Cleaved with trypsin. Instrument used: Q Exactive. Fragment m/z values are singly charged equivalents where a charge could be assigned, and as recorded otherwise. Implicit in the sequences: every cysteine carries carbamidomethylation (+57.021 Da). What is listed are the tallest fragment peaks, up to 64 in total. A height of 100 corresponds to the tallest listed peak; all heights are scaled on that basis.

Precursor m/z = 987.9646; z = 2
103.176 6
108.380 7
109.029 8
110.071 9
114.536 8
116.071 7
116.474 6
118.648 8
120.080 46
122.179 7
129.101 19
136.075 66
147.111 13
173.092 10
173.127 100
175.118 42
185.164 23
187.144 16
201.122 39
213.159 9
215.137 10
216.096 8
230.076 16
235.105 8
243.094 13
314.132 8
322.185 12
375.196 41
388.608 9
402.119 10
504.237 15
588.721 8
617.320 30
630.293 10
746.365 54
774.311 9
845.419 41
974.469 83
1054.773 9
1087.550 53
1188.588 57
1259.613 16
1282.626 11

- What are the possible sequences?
  SIGDNDNATIEVELEAER 99%

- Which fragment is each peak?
  175.12: y_1; 375.20: y_3; 504.24: y_4; 617.32: y_5; 746.37: y_6; 974.47: y_8; 1087.55: y_9; 201.12: b_2; 173.13: a_2; 173.09: int. AT; 187.14: int. TI-28; 215.14: int. TI; 230.08: int. DN; 402.12: int. GDND